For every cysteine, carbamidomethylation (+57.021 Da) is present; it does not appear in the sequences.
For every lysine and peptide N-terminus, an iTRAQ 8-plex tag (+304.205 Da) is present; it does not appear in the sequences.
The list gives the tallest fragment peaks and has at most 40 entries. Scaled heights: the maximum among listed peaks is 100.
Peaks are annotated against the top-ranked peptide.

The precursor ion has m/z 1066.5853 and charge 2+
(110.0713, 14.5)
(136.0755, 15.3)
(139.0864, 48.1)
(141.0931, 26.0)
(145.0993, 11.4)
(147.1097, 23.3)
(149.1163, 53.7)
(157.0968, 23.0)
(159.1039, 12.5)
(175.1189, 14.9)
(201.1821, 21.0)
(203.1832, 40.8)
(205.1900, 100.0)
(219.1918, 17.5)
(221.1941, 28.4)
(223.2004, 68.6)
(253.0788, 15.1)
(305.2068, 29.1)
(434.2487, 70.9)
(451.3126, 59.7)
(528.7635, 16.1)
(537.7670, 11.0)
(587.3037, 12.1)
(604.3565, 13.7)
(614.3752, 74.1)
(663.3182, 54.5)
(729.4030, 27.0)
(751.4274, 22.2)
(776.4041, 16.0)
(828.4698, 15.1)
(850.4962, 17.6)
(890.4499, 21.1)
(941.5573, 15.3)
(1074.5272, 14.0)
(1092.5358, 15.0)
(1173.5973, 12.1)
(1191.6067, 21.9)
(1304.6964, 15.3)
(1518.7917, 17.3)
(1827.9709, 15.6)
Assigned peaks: 451.3126 = y1+ +K | 614.3752 = y2+ +Y | 729.4030 = y3+ +D | 828.4698 = y4+ +V | 941.5573 = y5+ +L | 434.2487 = b1+ +E | 663.3182 = b4+ +GGD | 776.4041 = b5+ +L | 890.4499 = b6+ +N | 1092.5358 = b8+ +TT | 1191.6067 = b9+ +V | 1304.6964 = b10+ +L | 1518.7917 = b12+ +VD | 1074.5272 = b8-H2O+ | 1173.5973 = b9-H2O+ | 136.0755 = Imm-Y
Proposed sequence: EGGDLNTTVLVDYK, 99%
PTMs: only the fixed ones
Chemical formula: C80[13C]14H154N22[15N]2O31
Monoisotopic mass: 2131.1622 Da
Precursor mass error: -2.9 ppm
From protein: Calx-beta domain-containing protein (C7M84_009545, A0A3R7PHL7)
Location: 362-375

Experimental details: The sample material stems from Penaeus vannamei. Conditions of this sample: material: hepatopancreas; treatment: white spot syndrome virus infection; time: 12 h post infection. Proteins were proteolysed with trypsin. Spectrometer: Q Exactive HF.